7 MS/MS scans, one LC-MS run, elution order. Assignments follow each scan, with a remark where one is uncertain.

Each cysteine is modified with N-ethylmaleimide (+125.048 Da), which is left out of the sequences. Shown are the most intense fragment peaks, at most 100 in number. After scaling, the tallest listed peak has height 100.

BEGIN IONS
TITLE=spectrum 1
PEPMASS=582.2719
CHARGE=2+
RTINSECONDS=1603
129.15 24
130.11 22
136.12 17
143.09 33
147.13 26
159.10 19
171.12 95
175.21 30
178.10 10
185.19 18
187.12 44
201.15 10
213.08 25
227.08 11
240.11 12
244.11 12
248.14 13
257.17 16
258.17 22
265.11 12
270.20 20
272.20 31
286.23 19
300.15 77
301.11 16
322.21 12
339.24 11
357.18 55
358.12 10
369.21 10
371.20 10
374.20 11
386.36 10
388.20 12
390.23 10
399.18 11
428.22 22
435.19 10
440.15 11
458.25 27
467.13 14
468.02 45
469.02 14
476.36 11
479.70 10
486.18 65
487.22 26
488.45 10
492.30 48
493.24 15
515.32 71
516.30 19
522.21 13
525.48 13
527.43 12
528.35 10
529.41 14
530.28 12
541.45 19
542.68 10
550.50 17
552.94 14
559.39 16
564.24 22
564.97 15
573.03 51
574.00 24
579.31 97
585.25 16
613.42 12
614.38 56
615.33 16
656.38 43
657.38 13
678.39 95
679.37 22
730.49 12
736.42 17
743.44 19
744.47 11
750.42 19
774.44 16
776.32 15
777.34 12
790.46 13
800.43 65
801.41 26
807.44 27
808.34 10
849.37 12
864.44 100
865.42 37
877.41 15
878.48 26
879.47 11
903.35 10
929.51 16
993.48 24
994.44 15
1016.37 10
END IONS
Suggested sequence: [+26.0157]-SGEGEVSGLM[+15.9949]R
Confidence: high
Monoisotopic mass: 1162.5288 Da | Error: +0.4 ppm
Ions assigned: {"a2": 143.09, "b2": 171.12, "y1": 175.21, "a3": 272.20, "b3": 300.15, "y2": 322.21, "b4-H2O": 339.24, "b4": 357.18, "b4+i": 358.12, "y3": 435.19, "b5": 486.18, "b5+i": 487.22, "y4": 492.30, "y4+i": 493.24, "precursor-H2O^2": 573.03, "y5": 579.31, "b6": 585.25, "y6": 678.39, "y6+i": 679.37, "y7-NH3": 790.46, "y7": 807.44, "y7+i": 808.34, "y8": 864.44, "y8+i": 865.42, "y9": 993.48, "y9+i": 994.44}

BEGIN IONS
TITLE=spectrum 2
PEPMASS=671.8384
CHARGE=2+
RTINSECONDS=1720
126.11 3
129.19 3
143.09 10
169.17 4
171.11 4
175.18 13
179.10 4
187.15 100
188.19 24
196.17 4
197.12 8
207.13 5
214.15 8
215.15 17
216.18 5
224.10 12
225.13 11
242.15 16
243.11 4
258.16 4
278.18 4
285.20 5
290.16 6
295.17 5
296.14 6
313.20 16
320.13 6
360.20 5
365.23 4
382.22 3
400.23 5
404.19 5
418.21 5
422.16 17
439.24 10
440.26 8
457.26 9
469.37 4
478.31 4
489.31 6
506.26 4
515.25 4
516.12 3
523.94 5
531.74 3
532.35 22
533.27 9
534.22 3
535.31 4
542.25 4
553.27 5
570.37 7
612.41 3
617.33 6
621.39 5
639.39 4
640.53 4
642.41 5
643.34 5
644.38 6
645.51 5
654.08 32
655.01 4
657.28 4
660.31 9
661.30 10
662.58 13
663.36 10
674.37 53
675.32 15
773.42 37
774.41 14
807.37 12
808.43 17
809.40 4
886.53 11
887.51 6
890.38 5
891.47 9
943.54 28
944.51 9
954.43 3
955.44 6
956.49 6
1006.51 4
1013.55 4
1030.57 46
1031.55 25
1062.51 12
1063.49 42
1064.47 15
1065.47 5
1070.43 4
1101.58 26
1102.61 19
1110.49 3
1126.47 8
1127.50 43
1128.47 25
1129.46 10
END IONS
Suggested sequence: [+42.0106]-QAASGLVGQENAR
Confidence: moderate
Ions assigned: {"a1": 143.09, "b1": 171.11, "y1": 175.18, "a2": 214.15, "b2-H2O": 224.10, "b2": 242.15, "a3": 285.20, "b3-H2O": 295.17, "b3-NH3": 296.14, "b3": 313.20, "y3": 360.20, "b4-H2O": 382.22, "b4": 400.23, "b5-H2O": 439.24, "b5": 457.26, "y4": 489.31, "b6-NH3": 553.27, "b6": 570.37, "y5": 617.33, "y6": 674.37, "y6+i": 675.32, "y7": 773.42, "y7+i": 774.41, "y8": 886.53, "y8+i": 887.51, "y9": 943.54, "y9+i": 944.51, "y10-NH3": 1013.55, "y10": 1030.57, "y10+i": 1031.55, "y11": 1101.58, "y11+i": 1102.61}

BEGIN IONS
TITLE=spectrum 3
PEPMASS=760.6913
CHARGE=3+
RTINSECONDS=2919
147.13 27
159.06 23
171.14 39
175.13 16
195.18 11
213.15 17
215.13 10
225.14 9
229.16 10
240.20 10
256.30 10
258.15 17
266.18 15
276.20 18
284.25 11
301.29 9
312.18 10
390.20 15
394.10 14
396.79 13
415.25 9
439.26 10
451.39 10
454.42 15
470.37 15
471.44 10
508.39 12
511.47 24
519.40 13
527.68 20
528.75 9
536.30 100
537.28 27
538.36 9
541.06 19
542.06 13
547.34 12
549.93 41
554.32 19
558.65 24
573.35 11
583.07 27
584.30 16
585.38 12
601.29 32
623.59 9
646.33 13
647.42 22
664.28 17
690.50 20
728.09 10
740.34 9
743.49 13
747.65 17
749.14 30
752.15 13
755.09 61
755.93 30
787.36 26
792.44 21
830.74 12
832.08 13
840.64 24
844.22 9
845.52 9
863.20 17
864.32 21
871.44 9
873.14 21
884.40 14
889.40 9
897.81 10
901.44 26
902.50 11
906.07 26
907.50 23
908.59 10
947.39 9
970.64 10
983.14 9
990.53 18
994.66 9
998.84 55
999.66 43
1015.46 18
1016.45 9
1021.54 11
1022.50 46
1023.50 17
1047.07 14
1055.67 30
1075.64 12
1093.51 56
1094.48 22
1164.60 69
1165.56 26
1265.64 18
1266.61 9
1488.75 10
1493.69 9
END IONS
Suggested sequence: [+42.0106]-KLGEMWNNTAADDKQPYEK
Confidence: high
Formula: C99H150N26O34S | Monoisotopic mass: 2279.0528 Da | Error: -0.3 ppm
Ions assigned: {"y1": 147.13, "imm(W)": 159.06, "b1": 171.14, "a2": 256.30, "y2-H2O": 258.15, "b2-H2O": 266.18, "y2": 276.20, "b2": 284.25, "b5^2": 301.29, "y3": 439.26, "b7^2": 451.39, "y7^2": 454.42, "b4": 470.37, "b8^2": 508.39, "y4": 536.30, "y4+i": 537.28, "y9^2": 547.34, "b9-H2O^2": 549.93, "a5": 573.35, "y10^2": 583.07, "b5": 601.29, "y5-H2O": 646.33, "y5": 664.28, "y12^2": 690.50, "y13^2": 747.65, "precursor-H2O^3": 755.09, "b6": 787.36, "y6": 792.44, "y14^2": 840.64, "b15^2": 873.14, "b7-NH3": 884.40, "b7": 901.44, "b7+i": 902.50, "y15^2": 906.07, "y7": 907.50, "y7+i": 908.59, "y16^2": 970.64, "y17^2": 998.84, "b8": 1015.46, "b8+i": 1016.45, "y8": 1022.50, "y8+i": 1023.50, "y18^2": 1055.67, "y9": 1093.51, "y9+i": 1094.48, "y10": 1164.60, "y10+i": 1165.56, "y11": 1265.64, "y11+i": 1266.61, "b13": 1488.75, "y13": 1493.69}

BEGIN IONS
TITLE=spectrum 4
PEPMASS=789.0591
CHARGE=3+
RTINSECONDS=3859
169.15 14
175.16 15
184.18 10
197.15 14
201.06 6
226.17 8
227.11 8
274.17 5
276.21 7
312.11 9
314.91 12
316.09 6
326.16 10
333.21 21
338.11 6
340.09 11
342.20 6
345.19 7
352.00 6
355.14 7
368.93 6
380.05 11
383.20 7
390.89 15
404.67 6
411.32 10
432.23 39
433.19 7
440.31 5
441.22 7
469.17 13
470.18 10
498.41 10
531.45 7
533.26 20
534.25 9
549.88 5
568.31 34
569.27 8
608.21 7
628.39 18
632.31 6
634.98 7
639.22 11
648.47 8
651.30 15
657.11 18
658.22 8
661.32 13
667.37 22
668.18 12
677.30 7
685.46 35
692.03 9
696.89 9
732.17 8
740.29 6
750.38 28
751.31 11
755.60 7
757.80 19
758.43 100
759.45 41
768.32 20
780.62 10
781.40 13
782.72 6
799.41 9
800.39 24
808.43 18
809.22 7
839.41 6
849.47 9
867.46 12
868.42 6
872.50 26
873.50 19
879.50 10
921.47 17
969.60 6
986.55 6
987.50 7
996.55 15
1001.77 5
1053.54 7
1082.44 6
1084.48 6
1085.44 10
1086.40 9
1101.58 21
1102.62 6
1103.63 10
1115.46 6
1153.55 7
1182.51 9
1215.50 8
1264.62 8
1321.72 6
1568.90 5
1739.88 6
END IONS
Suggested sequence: VPEIEVTVEGPNN[+0.9840]NNPQTSAVR
Confidence: very low
Lower-ranked matches: VPEIEVTVEGPNNN[+0.9840]NPQTSAVR (very low); VPEIEVTVEGPNNNN[+0.9840]PQTSAVR (very low)
Ions assigned under the best match: {"a2": 169.15, "y1": 175.16, "b2": 197.15, "y2": 274.17, "b3": 326.16, "y3": 345.19, "a4": 411.32, "y4": 432.23, "y4+i": 433.19, "y5": 533.26, "y5+i": 534.25, "b5": 568.31, "b5+i": 569.27, "y11^2": 608.21, "y12^2": 657.11, "y6": 661.32, "b6": 667.37, "b6+i": 668.18, "y13^2": 685.46, "y7": 758.43, "y7+i": 759.45, "b7": 768.32, "y15^2": 799.41, "b8-H2O": 849.47, "b8": 867.46, "b8+i": 868.42, "y8": 872.50, "y9": 986.55, "b9": 996.55, "b10": 1053.54, "y10-NH3": 1084.48, "y20^2": 1085.44, "y10": 1101.58, "y10+i": 1102.62, "y11": 1215.50, "b12": 1264.62}

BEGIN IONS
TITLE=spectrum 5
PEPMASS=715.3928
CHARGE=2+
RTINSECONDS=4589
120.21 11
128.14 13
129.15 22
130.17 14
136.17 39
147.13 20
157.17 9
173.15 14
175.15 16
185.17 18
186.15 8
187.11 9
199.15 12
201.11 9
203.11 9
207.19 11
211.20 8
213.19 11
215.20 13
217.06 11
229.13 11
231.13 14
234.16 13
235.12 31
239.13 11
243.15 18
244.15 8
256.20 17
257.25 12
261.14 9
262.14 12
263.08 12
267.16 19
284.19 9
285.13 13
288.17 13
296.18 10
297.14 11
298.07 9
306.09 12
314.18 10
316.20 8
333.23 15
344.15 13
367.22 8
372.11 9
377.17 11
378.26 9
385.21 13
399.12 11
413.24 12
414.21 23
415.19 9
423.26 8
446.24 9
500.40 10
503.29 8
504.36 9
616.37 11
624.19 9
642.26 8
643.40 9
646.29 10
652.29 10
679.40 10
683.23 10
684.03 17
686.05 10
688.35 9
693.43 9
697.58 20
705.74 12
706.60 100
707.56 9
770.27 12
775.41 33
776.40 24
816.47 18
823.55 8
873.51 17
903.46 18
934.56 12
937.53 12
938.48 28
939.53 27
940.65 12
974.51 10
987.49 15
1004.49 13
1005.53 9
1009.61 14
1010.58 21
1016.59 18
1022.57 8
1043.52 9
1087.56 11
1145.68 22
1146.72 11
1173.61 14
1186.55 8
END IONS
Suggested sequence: [+42.0106]-LEELKESILADK
Confidence: high
Formula: C63H108N14O23 | Monoisotopic mass: 1428.7712 Da | Error: -0.1 ppm
Ions assigned: {"a1": 128.14, "y1-H2O": 129.15, "y1": 147.13, "y2": 262.14, "b2-H2O": 267.16, "b2": 285.13, "y3-NH3": 316.20, "y3": 333.23, "b3": 414.21, "b3+i": 415.19, "y4": 446.24, "precursor-H2O^2": 706.60, "y7": 775.41, "y8": 903.46, "y9": 1016.59, "y10": 1145.68, "y10+i": 1146.72}

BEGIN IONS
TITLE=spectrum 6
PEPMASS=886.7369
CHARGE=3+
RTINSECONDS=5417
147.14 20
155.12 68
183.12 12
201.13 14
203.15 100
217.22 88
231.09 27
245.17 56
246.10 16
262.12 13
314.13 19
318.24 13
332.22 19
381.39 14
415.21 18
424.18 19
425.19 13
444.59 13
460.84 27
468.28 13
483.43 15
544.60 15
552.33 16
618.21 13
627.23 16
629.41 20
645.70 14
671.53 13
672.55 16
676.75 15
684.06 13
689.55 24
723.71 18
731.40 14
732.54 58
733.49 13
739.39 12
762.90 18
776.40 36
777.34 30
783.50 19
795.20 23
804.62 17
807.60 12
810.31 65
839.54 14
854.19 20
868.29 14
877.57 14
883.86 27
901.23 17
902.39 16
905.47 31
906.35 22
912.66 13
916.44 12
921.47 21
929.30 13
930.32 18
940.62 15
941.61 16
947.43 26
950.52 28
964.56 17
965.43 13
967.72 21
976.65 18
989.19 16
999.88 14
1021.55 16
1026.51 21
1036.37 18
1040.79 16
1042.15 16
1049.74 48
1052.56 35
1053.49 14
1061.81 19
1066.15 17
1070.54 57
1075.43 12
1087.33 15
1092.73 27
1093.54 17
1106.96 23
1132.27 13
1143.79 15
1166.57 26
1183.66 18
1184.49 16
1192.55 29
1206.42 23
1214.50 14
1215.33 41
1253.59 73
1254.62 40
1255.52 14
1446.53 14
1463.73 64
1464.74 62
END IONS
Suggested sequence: VM[+15.9949]PFSTACNTPLSNFESHQNYK via the M+2 peak
Confidence: very high
Formula: C116H170N30O38S2 | Monoisotopic mass: 2655.1734 Da
Ions assigned: {"y1": 147.14, "y3": 424.18, "y4": 552.33, "y11^2": 684.06, "y12^2": 732.54, "y6": 776.40, "y7": 905.47, "y7+i": 906.35, "y8": 1052.56, "y8+i": 1053.49, "b9-NH3": 1075.43, "y9": 1166.57, "y10": 1253.59, "y10+i": 1254.62, "y12": 1463.73, "y12+i": 1464.74}

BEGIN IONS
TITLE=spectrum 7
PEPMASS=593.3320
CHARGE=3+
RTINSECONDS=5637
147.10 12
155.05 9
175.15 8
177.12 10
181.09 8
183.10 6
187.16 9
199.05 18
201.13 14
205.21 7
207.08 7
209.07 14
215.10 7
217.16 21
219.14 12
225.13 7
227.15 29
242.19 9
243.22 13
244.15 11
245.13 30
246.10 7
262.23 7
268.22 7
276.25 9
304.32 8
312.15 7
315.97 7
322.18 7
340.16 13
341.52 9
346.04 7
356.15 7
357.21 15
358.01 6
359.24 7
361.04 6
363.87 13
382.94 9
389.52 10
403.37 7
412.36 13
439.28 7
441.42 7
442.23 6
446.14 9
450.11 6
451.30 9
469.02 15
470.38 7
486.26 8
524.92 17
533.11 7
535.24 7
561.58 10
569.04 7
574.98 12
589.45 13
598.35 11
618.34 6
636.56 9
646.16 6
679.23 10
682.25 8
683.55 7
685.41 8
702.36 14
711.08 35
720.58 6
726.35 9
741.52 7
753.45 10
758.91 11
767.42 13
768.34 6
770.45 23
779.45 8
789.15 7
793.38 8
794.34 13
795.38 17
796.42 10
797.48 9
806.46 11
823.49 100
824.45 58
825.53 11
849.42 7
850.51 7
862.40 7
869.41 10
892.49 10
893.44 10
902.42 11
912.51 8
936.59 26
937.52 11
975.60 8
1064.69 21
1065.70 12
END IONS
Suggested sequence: [+42.0106]-TTIENIQLPHTLLSR
Confidence: moderate
Ions assigned: {"y1": 175.15, "a2": 217.16, "b2-H2O": 227.15, "b2": 245.13, "y2": 262.23, "y3-H2O": 357.21, "y6^2": 363.87, "y7^2": 412.36, "y8^2": 469.02, "y4-H2O": 470.38, "y5 or y10^2": 589.45, "b12^2": 702.36, "y12^2": 711.08, "y6": 726.35, "y13^2": 767.42, "y7": 823.49, "y7+i": 824.45, "y8": 936.59, "y8+i": 937.52, "y9": 1064.69, "y9+i": 1065.70}

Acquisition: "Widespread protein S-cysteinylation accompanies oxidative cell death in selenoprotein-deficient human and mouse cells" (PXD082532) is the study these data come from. Species listed for the study: Homo sapiens and Mus musculus. Sample conditions: extract: in-gel tryptic digest. Proteins were digested with trypsin. Spectra from Orbitrap Fusion Lumos, fragmentation method HCD. MS2 resolution: low (0.5 m/z tolerance).